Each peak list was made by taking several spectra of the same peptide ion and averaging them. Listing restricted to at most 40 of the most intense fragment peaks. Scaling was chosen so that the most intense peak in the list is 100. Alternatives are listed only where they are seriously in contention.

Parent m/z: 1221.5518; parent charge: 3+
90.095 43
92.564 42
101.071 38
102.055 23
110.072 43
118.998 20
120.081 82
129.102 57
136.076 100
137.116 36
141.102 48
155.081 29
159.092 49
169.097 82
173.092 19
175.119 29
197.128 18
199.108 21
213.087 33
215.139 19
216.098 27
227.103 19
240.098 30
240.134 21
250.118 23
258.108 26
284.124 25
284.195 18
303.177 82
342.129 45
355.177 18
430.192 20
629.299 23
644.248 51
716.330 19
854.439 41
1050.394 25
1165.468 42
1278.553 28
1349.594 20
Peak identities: 101.071 (immonium Q); 102.055 (immonium E); 136.076 (immonium Y); 155.081 (b2-H2O); 173.092 (b2); 175.119 (y1); 284.124 (b3-H2O); 303.177 (y2); 430.192 (b4); 629.299 (y5); 716.330 (y6); 1165.468 (y11); 1278.553 (y12); 1349.594 (y13)
Top candidate: ATEQC(cam)VAETGDVYDALADKYLAIGCSCVSPNDQR
Chance of being right: 90%
Other possibilities: none found
PTMs: carbamidomethylation on C5
Chemical formula: C152H240N42O57S3
Bonds covered: 9 of 33
Source protein: Putative dehydratase subunit YjiM (yjiM, P39384)
Position in protein: 278-311

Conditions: This one is from Escherichia coli. Fragmentation = HCD.